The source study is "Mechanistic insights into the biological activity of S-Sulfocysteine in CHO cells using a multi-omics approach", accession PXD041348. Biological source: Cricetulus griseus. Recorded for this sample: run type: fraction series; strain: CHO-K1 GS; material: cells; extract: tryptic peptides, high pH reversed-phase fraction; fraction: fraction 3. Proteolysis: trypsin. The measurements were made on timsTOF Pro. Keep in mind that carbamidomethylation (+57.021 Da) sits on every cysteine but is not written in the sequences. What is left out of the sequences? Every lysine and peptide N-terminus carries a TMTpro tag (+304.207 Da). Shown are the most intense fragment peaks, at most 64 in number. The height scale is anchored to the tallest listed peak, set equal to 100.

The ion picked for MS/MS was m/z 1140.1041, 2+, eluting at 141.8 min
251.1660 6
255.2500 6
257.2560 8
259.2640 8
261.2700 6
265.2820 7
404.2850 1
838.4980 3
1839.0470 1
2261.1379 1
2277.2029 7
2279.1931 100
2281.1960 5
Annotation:
| m/z | ion |
|---|---|
| 404.2850 | b1 +V |
| 838.4980 | b5 |
| 2279.1931 | precursor |
Candidate peptides:
1. VLSYAPGPLDTDMQQLAR: 0.60
Observed mass: 2278.194 Da